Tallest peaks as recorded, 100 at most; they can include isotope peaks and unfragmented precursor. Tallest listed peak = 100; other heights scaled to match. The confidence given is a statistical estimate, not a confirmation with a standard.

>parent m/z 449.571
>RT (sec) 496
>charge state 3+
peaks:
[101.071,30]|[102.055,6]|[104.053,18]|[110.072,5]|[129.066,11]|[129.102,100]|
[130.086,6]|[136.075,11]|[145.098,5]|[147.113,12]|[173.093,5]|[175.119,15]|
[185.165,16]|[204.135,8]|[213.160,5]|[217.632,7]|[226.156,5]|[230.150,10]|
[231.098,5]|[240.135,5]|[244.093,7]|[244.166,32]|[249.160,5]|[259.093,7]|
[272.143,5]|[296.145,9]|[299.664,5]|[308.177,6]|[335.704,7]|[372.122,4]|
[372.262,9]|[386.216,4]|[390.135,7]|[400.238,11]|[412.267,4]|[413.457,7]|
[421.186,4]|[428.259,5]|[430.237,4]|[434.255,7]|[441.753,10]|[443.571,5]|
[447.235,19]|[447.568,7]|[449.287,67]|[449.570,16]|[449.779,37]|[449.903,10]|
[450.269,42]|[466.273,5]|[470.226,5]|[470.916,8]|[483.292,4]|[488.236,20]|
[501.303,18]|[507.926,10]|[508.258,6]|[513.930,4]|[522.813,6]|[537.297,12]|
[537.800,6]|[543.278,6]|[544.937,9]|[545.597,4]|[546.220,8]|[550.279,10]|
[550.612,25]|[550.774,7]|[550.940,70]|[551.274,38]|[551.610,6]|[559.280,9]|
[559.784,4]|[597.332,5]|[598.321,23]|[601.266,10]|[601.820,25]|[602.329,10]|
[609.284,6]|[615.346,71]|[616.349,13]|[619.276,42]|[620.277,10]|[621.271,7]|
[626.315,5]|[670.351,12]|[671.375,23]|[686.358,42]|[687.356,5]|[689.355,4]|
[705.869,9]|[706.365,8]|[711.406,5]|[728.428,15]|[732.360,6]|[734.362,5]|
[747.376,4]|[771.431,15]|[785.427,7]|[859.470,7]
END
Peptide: TKEEMINEKPK (almost certain)
PTMs: none | Molecular formula: C57H99N15O20S | Theoretical neutral mass: 1345.6912 Da | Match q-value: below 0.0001 | Source protein: Redoxin domain protein (Celly_2267, F0RG96) | Protein's organism: Cellulophaga lytica
Annotated peaks:
imm. E	102.055
imm. M	104.053
y1-H2O	129.102
y1-NH3	130.086
y1	147.113
y2-H2O	226.156
b2	230.150
y2	244.166
y5-NH3^2+	299.664
y5^2+	308.177
int. EEM-H2O	372.122
y3	372.262
int. EEM	390.135
y7^2+	430.237
p-H2O^3+	443.571
p^3+	449.570
p^3+ isotope	449.903
b4-H2O	470.226
y4-H2O	483.292
b4	488.236
y4	501.303
y9-H2O^2+	550.279
y9^2+	559.280
y9^2+ isotope	559.784
y5-H2O	597.332
y5-NH3	598.321
b5-H2O	601.266
y5	615.346
y5 isotope	616.349
b5	619.276
b5 isotope	620.277
y6-NH3	711.406
y6	728.428
b6	732.360
y7	859.470

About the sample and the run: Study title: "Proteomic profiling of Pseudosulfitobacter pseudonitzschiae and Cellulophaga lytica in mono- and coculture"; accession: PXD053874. Species listed for the study: Cellulophaga lytica and Pseudosulfitobacter pseudonitzschiae. Proteins were cut into peptides with trypsin. Mass spectrometer Orbitrap Exploris 480, fragmentation HCD.